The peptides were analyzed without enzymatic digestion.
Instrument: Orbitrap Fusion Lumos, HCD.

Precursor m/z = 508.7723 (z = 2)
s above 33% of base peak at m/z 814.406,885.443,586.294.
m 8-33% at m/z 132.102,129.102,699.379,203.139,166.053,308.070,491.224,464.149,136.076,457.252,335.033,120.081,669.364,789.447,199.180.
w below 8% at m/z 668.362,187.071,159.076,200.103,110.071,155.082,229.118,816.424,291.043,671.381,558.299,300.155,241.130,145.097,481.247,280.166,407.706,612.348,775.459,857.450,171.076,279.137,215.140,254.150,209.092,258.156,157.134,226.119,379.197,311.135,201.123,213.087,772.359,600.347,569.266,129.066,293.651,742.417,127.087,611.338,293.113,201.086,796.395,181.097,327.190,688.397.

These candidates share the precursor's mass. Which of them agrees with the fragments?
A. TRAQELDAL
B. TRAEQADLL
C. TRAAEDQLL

A, namely TRAQELDAL. b and y ions that find a matching peak: 10 for A, 6 for B and 4 for C.

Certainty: 0.99
Ion assignments:
  132.102 y1
  159.076 DA-CO internal
  187.071 DA internal
  200.103 AQ internal
  201.123 LD-CO internal
  203.139 y2
  229.118 LD internal
  241.130 b2-NH3
  258.156 b2
  293.651 b5^2+
  300.155 y3-H2O
  407.706 b7^2+
  457.252 b4
  558.299 a5
  569.266 b5-NH3
  586.294 b5
  671.381 a6
  699.379 b6
  796.395 b7-H2O
  814.406 b7
  857.450 a8
  885.443 b8